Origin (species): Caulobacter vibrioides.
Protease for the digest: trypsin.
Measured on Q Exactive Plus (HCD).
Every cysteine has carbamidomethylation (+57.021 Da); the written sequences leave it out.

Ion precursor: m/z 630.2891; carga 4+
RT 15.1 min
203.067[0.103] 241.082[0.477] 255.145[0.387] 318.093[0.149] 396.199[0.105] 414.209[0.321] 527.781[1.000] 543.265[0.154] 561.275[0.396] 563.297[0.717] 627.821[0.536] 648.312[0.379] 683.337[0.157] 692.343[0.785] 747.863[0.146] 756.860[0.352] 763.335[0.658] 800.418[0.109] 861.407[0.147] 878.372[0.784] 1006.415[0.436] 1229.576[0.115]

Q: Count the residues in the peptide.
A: 23 amino acid residues.

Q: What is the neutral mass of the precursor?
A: Evaluating 4 × (m/z − 1.00728) gives 2517.127 Da.

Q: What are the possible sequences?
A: ERGAFSDDQEEEAPSRPAGPHVH
Posterior probability: 0.99
Could also be: none close

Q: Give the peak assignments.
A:
| m/z | ion |
|---|---|
| 203.07 | int. SD |
| 255.15 | y2 |
| 318.09 | int. SDD |
| 396.20 | b4-18 |
| 414.21 | b4 |
| 527.78 | y10^2+ |
| 543.27 | b5-18 |
| 561.28 | b5 |
| 563.30 | y11^2+ |
| 627.82 | y12^2+ |
| 648.31 | b6 |
| 683.34 | y13-18^2+ |
| 692.34 | y13^2+ |
| 747.86 | y14-18^2+ |
| 756.86 | y14^2+ |
| 763.34 | b7 |
| 878.37 | b8 |
| 1006.42 | b9 |

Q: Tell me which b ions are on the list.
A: b4, b5, b6, b7, b8 and b9.